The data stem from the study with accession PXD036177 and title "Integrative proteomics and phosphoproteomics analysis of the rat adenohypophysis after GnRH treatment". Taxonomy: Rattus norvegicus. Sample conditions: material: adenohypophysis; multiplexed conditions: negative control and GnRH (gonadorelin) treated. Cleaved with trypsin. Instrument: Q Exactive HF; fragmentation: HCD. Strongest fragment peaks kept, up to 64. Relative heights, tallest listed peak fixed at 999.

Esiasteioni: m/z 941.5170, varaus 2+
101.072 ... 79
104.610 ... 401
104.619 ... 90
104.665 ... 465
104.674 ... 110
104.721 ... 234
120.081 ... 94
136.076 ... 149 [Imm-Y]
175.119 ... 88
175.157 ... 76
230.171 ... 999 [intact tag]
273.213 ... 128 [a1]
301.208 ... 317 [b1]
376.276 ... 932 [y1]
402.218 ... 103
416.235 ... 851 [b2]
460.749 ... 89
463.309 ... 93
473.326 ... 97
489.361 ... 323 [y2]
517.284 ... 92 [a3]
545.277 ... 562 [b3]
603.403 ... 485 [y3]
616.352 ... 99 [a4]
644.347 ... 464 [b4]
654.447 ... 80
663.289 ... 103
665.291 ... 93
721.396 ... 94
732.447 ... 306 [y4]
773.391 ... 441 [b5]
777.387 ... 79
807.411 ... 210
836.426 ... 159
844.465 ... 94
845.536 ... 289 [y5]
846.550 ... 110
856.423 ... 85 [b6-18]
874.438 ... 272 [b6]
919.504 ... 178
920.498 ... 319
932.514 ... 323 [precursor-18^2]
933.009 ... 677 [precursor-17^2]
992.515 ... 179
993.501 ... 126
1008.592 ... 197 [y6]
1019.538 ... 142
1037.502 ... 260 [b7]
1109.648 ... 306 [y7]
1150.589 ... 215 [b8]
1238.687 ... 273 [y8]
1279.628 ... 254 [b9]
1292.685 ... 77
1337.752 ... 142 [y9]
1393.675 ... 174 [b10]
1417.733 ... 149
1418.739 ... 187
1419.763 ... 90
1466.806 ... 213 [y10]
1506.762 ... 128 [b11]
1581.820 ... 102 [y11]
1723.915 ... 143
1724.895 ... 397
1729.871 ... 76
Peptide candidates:
1. (+229.16)-ADEVETYLENLK(+229.16) (0.99)
Precursor error: +3.0 ppm
Bond coverage: 11 of 11
Protein: Transmembrane protein 87A (Predicted) (Tmem87a, A6HPI7)
Location: 135-146
Taxon: Rattus norvegicus